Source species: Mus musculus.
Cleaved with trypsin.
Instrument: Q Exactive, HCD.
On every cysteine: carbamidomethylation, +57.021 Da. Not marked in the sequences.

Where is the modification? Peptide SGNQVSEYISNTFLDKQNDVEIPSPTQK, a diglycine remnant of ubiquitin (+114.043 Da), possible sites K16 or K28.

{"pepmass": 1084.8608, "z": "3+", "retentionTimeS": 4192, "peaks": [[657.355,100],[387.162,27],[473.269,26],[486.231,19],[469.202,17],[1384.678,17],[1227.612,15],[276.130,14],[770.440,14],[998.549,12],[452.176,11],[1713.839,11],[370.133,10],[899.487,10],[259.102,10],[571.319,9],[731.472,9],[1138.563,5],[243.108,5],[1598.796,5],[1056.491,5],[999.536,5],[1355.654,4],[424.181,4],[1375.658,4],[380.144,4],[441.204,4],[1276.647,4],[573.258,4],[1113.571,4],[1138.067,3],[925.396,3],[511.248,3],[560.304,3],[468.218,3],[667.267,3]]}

Site: K16. Peptide: SGNQVSEYISNTFLDK[GG]QNDVEIPSPTQK. Judged by y4+ at 473.269, y6+ at 657.355 and y7+ at 770.440, the fit is to K16 and not to K28.

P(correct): 0.99
Fragment assignments: internal NQ = 243.108, b3+ = 259.102, b4-NH3+ = 370.133, internal SEY = 380.144, b4+ = 387.162, b5-H2O+ = 468.218, b5-NH3+ = 469.202, y4+ = 473.269, b5+ = 486.231, internal PSPTQ = 511.248, y5+ = 560.304, b6+ = 573.258, y6+ = 657.355, y7+ = 770.440, y8+ = 899.487, y9+ = 998.549, y10+ = 1113.571, y19++ = 1138.067, y19++ M+1 = 1138.563, y11+ = 1227.612, y12+ = 1355.654, y23-NH3++ = 1375.658